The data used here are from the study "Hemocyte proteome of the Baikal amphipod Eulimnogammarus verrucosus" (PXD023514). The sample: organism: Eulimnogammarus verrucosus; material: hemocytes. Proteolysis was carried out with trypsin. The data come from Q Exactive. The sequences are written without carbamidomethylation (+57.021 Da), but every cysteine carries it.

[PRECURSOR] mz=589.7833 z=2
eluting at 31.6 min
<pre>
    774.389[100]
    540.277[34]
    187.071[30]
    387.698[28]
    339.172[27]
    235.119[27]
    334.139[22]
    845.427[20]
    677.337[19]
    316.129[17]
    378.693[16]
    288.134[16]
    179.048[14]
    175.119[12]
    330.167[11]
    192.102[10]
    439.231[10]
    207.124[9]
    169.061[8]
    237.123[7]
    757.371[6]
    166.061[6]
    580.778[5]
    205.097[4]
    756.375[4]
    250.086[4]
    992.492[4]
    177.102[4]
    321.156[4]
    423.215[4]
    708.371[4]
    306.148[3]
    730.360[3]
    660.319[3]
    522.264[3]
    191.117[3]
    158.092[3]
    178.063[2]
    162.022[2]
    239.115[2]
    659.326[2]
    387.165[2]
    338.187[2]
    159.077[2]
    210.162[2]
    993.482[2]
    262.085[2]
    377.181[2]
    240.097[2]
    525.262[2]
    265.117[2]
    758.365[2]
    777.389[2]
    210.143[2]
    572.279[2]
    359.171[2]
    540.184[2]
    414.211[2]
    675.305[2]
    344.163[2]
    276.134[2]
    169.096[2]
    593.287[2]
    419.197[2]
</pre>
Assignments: 175.119 = y1 +R; 439.231 = y3 +TY; 540.277 = y4 +T; 677.337 = y5 +H; 339.172 = y5^2; 774.389 = y6 +P; 387.698 = y6^2; 845.427 = y7 +A; 423.215 = y7^2; 992.492 = y8 +F; 525.262 = y9^2 +G; 187.071 = b2 +EG; 334.139 = b3 +F; 158.092 = y1-NH3; 321.156 = y2-NH3; 522.264 = y4-H2O; 659.326 = y5-H2O; 330.167 = y5-H2O^2; 756.375 = y6-H2O; 378.693 = y6-H2O^2; 414.211 = y7-H2O^2; 169.061 = b2-H2O; 316.129 = b3-H2O; 387.165 = b4-H2O; 159.077 = a2; 306.148 = a3; 580.778 = parent-H2O^2; 169.096 = int AP; 177.102 = int GF-CO; 205.097 = int GF; 207.124 = int PH-CO; 235.119 = int PH; 237.123 = int TY-CO; 239.115 = int HT; 265.117 = int TY; 276.134 = int GFA
Candidate peptides:
- EGFAPHTTYR (secure)
Mods: none | Formula: C53H75N15O16 | Theoretical neutral mass: 1177.5516 Da | Error: +0.4 ppm | Explained intensity: 81% | Cleavages seen: 8 of 9